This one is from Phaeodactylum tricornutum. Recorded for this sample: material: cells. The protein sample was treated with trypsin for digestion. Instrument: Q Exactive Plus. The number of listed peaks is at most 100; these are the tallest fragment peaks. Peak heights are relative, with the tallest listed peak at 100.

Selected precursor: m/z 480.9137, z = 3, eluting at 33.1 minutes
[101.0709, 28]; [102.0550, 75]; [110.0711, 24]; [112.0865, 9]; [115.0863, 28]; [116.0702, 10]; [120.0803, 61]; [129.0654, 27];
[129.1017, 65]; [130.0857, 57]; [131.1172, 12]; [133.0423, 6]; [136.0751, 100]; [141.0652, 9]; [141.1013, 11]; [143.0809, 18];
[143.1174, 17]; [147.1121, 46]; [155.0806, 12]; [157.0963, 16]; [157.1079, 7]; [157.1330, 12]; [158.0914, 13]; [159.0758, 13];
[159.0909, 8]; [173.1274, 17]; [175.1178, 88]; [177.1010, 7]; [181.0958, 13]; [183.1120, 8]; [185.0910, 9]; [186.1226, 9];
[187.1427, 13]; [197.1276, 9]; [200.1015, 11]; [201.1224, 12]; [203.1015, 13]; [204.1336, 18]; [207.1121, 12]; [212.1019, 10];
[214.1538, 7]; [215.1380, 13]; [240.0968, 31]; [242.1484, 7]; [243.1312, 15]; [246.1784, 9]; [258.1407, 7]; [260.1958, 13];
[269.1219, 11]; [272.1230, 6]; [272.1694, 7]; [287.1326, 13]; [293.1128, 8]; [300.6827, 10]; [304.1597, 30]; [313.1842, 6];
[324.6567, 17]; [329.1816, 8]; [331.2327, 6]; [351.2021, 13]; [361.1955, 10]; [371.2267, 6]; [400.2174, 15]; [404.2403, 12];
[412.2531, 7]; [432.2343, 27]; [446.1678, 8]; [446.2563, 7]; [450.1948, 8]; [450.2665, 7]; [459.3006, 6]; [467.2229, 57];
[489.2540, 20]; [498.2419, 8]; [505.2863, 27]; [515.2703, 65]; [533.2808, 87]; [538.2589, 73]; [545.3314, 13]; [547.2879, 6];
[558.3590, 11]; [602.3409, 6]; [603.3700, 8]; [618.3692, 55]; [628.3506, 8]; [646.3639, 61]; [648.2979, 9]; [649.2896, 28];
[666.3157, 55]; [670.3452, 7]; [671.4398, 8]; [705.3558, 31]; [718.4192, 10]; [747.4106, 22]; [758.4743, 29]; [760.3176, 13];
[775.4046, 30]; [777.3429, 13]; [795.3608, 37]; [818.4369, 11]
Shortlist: {"RGFATLEQAYER": "99%"}
Molecular formula: C63H97N19O20; Monoisotopic mass: 1439.7157 Da; Cleavages seen: 9 of 11; Source protein: Uncharacterized protein (PHATRDRAFT_42891, B7FPY0); Location: 88-99; Precursor neutral mass: 1439.719 Da; Order not fixed by the main ion series: R1-F3
Ions assigned: [(101.07, "immonium Q"), (102.06, "immonium E"), (112.09, "immonium R-17"), (120.08, "immonium F"), (136.08, "immonium Y"), (157.11, "y1-18"), (158.09, "y1-17"), (175.12, "y1"), (187.14, "internal-TL-28"), (197.13, "internal-TL-18"), (200.10, "internal-QA"), (215.14, "internal-TL"), (243.13, "internal-LE"), (258.14, "b5-18^2"), (287.13, "y2-17"), (293.11, "internal-YE"), (304.16, "y2"), (324.66, "y5-18^2"), (361.20, "b3"), (404.24, "a4"), (432.23, "b4"), (450.19, "y3-17"), (467.22, "y3"), (505.29, "a5"), (515.27, "b5-18"), (533.28, "b5"), (538.26, "y4"), (618.37, "a6"), (628.35, "b6-18"), (646.36, "b6"), (649.29, "y5-17"), (666.32, "y5"), (747.41, "a7"), (775.40, "b7"), (777.34, "y6-18"), (795.36, "y6")]